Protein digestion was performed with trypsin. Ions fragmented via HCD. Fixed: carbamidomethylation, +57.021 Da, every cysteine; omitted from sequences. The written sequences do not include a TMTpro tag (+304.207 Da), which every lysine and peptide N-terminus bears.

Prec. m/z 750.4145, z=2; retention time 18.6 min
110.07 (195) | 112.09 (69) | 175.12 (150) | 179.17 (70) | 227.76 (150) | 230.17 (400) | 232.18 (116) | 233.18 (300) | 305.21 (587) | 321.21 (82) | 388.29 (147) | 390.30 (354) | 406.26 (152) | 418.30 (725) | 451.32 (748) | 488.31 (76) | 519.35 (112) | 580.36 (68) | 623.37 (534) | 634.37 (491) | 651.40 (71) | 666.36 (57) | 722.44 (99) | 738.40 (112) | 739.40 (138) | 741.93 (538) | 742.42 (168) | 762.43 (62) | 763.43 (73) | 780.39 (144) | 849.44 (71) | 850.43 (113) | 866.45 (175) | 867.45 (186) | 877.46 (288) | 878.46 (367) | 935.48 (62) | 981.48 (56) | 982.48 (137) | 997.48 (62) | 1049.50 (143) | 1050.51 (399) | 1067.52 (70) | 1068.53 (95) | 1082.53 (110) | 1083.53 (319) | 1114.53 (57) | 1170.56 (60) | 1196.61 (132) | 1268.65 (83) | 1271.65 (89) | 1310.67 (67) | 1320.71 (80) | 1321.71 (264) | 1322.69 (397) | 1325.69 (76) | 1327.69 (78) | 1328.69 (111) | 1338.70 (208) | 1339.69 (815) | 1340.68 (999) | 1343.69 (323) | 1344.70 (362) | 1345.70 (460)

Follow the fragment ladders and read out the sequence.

With m/z 750.4145 and charge 2+, the precursor has a neutral mass of 1498.814 Da.

y series, reading in from the C-terminus, initial value water plus a proton (19.018):
y1 451.32: +432.30 = K(+304.21)
y3 623.37: +172.05 = a gap (could be D + G, in either order)
y4 738.40: +115.03 = D
y5 866.45: +128.05 = Q
y6 981.48: +115.03 = D
y7 1082.53: +101.05 = T
From the last y ion up to MH+: 417.29 = L/I with the terminal +304.21

b series, N-terminal residue first, counted from a proton (1.007):
b1 418.30: +417.29 = L/I with the terminal +304.21
b2 519.35: +101.05 = T
b3 634.37: +115.02 = D
b4 762.43: +128.06 = Q
b5 877.46: +115.03 = D
b7 1049.50: +172.04 = a gap (could be D + G, in either order)
The last b ion falls 432.31 short of MH+ minus water, which corresponds to K(+304.21)

So far the sequence reads LTDQD{172.04}K, with masses in place of the unread parts. L is written for L/I.

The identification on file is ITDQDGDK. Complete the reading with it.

172.04 = GD (calculated 172.048)
Calculated mass 1498.812 Da; observed 1498.814 Da.

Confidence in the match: 99%
Fragment matches: 451.32 -> y1+ | 418.30 -> b1+ | 305.21 -> intact tag | 623.37 -> y3+ | 634.37 -> b3+ | 390.30 -> a1+ | 877.46 -> b5+ | 867.45 -> y5+ isotope | 866.45 -> y5+ | 1049.50 -> b7+ | 519.35 -> b2+ | 738.40 -> y4+ | 1082.53 -> y7+ | 762.43 -> b4+ | 981.48 -> y6+